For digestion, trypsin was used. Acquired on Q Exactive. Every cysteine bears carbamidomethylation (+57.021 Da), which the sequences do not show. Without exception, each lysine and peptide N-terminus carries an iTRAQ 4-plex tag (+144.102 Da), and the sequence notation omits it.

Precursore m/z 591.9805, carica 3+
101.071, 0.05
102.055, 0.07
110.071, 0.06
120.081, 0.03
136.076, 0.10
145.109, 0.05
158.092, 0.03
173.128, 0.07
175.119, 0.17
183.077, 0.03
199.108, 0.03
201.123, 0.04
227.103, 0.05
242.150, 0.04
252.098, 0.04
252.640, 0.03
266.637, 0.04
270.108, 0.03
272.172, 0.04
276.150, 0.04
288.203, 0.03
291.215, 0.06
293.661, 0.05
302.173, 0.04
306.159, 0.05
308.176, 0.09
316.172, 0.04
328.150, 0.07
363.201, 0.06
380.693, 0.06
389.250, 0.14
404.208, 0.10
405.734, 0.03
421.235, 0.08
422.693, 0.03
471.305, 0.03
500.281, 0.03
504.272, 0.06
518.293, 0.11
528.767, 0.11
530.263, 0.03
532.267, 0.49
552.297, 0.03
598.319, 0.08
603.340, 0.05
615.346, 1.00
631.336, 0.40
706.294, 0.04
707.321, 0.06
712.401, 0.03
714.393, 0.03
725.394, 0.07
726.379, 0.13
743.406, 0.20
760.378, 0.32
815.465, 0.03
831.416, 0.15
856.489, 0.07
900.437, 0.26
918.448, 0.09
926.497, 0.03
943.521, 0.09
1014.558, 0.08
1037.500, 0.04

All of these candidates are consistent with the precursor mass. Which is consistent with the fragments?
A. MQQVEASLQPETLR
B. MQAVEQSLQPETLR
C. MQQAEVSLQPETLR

MQQVEASLQPETLR, candidate A. Matches among the b and y ions: 17 for A, 13 for B and 14 for C.

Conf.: 99%
Labelled peaks:
- y5, 615.346
- b3, 532.267
- b4, 631.336
- b5, 760.378
- b7-H2O, 900.437
- y6, 743.406
- y1, 175.119
- b6, 831.416
- y3, 389.250
- y6-NH3, 726.379
- y4, 518.293
- b2, 404.208
- y5++, 308.176
- b7, 918.448
- y8, 943.521
- y9, 1014.558
- y5-NH3, 598.319
- internal SL-CO, 173.128
- y6-H2O, 725.394
- internal PET, 328.150
- y7, 856.489
- immonium E, 102.055
- a3, 504.272
- y6-H2O++, 363.201
- a4, 603.340
- whole tag, 145.109
- immonium Q, 101.071
- internal PE, 227.103
- b1, 276.150
- internal LQ, 242.150
- internal SL, 201.123
- y1-NH3, 158.092
- internal PE-CO, 199.108
- y2, 288.203
- y4-H2O, 500.281
- y8-NH3, 926.497